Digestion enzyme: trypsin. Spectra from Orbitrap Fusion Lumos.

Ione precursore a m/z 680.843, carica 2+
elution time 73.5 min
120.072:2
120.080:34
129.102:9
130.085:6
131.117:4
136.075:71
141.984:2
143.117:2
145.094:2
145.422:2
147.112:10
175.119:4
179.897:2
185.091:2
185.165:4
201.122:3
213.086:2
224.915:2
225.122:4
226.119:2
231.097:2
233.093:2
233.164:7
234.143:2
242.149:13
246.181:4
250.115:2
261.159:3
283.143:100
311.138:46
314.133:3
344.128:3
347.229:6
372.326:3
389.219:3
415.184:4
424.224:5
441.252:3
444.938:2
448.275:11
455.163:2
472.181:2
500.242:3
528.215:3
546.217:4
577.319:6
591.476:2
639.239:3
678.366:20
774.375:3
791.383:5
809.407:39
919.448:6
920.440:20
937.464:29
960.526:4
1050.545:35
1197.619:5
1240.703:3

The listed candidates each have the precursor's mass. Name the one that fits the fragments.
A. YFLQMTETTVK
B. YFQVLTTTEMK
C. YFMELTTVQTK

A, sequence YFLQMTETTVK. Compare the matched b and y ions: 12 for A, 4 for B and 4 for C.

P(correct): 0.99
Fragment ions: {"a2": 283.143, "imm Y": 136.075, "b2": 311.138, "y7": 809.407, "y9": 1050.545, "imm F": 120.080, "y8": 937.464, "y6": 678.366, "y8-NH3": 920.440, "int LQ": 242.149, "y4": 448.275, "y1": 147.112, "y1-H2O": 129.102, "int FL-CO": 233.164, "y8-H2O": 919.448, "y1-NH3": 130.085, "y3": 347.229, "y5": 577.319, "y10": 1197.619, "b3": 424.224, "y2": 246.181, "int FLQ": 389.219, "int TV": 201.122, "int FL": 261.159, "int TE": 231.097, "int MT": 233.093, "int TE-H2O": 213.086}